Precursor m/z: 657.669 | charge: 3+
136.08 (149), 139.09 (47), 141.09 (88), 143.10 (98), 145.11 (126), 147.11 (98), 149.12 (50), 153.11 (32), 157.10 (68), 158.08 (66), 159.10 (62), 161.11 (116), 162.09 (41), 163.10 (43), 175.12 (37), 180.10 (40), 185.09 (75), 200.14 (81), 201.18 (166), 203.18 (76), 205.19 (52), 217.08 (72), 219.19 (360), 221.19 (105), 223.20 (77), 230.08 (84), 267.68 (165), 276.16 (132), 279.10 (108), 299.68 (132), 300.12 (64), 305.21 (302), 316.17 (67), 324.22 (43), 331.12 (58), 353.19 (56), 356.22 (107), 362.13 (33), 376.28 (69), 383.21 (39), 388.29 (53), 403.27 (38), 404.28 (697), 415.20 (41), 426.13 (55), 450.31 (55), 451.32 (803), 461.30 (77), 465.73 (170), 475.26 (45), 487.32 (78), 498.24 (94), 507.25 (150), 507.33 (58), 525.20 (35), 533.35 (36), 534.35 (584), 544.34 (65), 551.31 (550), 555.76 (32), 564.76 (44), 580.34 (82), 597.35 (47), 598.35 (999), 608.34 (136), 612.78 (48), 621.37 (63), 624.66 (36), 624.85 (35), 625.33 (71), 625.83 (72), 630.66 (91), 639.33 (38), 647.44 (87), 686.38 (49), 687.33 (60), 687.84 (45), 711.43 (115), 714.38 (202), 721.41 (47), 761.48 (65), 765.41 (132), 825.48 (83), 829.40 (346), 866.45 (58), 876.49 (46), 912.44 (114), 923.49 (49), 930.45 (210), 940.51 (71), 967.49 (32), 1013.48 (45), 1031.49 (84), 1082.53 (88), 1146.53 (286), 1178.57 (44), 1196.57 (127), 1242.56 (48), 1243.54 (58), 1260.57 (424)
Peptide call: (+304.21)-VM(+15.99)YDTTDNIM(+15.99)K(+304.21)
Posterior probability: 0.99
Modified residues: an iTRAQ 8-plex tag on the N-terminus, oxidation on M2, oxidation on M10 and an iTRAQ 8-plex tag on K11
Molecular formula: C70[13C]14H139N19[15N]2O28S2
Calculated monoisotopic mass: 1969.9950 Da
Bonds covered: 10 of 10
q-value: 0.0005
Precursor neutral mass: 1969.985 Da
Order not fixed by the main ion series: none
Explained peaks: 136.08 Y immonium; 217.08 DT internal; 230.08 DN internal; 267.68 y2-CH4SO++; 279.10 YD internal; 299.68 y2++; 305.21 tag ion; 324.22 y3-CH4SO++; 331.12 TDN internal; 356.22 y3++; 376.28 a1; 404.28 b1; 426.13 M(+15.99)YD internal; 451.32 y1; 487.32 b2-CH4SO; 534.35 y2-CH4SO; 551.31 b2; 580.34 y2-H2O; 598.35 y2; 647.44 y3-CH4SO; 686.38 a3; 711.43 y3; 714.38 b3; 761.48 y4-CH4SO; 765.41 b4-CH4SO; 825.48 y4; 829.40 b4; 866.45 b5-CH4SO; 912.44 b5-H2O; 930.45 b5; 1013.48 b6-H2O; 1031.49 b6; 1082.53 b7-CH4SO; 1146.53 b7; 1196.57 b8-CH4SO; 1242.56 b8-H2O; 1243.54 b8-NH3; 1260.57 b8

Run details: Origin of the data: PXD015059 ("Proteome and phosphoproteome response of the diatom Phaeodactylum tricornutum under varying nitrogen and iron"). The sample was taken from Phaeodactylum tricornutum. For digestion, trypsin was used. The mass spectrometer used for acquisition was LTQ Orbitrap Velos.